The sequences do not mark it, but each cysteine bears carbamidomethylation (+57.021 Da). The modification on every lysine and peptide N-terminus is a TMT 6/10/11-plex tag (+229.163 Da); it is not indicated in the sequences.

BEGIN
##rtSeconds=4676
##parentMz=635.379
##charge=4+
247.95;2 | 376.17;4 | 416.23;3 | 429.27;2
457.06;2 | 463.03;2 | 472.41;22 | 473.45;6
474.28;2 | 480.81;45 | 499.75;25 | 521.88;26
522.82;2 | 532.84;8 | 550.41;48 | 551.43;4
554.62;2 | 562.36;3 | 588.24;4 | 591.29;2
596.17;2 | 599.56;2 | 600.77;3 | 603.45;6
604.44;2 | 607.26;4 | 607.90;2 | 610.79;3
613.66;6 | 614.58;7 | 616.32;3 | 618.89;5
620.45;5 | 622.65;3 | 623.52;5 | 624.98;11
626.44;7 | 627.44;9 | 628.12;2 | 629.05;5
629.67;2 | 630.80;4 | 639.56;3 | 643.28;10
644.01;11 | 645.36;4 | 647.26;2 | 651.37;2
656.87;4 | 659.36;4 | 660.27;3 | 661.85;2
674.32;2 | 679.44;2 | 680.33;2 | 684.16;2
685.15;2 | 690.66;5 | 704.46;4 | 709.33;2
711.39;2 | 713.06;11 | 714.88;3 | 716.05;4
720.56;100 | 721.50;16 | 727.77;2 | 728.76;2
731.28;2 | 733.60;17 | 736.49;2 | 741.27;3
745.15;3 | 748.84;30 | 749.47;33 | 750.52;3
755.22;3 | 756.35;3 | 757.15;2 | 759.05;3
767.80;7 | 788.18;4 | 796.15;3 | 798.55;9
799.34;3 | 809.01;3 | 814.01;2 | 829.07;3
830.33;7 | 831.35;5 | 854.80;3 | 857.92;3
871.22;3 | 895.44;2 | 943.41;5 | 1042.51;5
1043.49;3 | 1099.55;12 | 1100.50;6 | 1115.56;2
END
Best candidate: NISSAQIVGPGPKPEASAK (90%)
Mods: only the fixed ones | Formula: C104[13C]12H195N26[15N]3O33 | Monoisotopic mass: 2537.4786 Da | Cleavages seen: 4 of 18 | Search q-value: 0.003 | Protein's organism: Homo sapiens
Annotated peaks: {"b7^2+": 472.41, "y10^3+": 480.81, "y11^3+": 499.75, "b8^2+": 521.88, "b9^2+": 550.41, "b11^2+": 627.44, "y8^2+": 643.28, "y10^2+": 720.56, "y11^2+": 748.84, "y12^2+": 798.55, "b9": 1099.55, "b9 iso1": 1100.50}

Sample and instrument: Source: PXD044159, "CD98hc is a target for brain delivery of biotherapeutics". The sample was obtained from Homo sapiens. Proteins were subjected to digestion with trypsin. Fragmentation: CID; instrument: Orbitrap Fusion. Fragment tolerance: 0.5 m/z.